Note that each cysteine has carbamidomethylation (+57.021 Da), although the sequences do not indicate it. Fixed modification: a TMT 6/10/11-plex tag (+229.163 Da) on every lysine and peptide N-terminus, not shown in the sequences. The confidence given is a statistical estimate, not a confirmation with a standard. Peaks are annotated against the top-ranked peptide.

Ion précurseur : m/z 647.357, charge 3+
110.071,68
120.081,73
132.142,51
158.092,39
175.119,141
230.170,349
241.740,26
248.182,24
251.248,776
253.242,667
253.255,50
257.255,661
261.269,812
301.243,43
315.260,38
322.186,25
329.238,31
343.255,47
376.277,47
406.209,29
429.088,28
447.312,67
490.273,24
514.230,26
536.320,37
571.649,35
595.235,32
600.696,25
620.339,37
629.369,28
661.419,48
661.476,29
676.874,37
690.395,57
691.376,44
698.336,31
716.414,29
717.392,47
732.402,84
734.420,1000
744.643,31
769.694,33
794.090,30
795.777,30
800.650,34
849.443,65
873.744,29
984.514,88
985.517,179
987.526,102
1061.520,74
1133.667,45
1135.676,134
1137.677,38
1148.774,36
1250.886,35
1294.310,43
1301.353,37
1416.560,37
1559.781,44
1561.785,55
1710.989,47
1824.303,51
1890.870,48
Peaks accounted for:
175.12  y(1)
322.19  y(2)
536.32  y(4)
734.42  y(6)
849.44  y(7)
343.26  b(1)
158.09  y(1)-NH3
406.21  y(3)-NH3
620.34  y(5)-NH3
716.41  y(6)-H2O
717.39  y(6)-NH3
1061.52  y(9)-CH4SO
315.26  a(1)
120.08  imm. F
230.17  intact tag
ID: IKDEM(ox)DPTLTFR, probability 99%
Modified residues: oxidation on M5
Formula: C80[13C]8H144N18[15N]2O26S
Calculated monoisotopic mass: 1939.0490 Da
Share of listed intensity explained: 29%
Bonds covered: 6 of 11
Protein match: Succinate dehydrogenase [ubiquinone] iron-sulfur subunit, mitochondrial (MGAL_10B013957, A0A8B6BH70)
Protein positions: 77-88
Species: Mytilus galloprovincialis

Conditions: This sample is of Mytilus galloprovincialis origin. Recorded for this sample: run type: fraction series; material: gills; mixed conditions: control, solvent control (acetone) and TDCPP 10 µg/L at 7 and 28 days; extract: high pH reversed-phase peptide fraction; fraction: fraction 5. Protein cleavage by trypsin. Measured on LTQ Orbitrap Elite.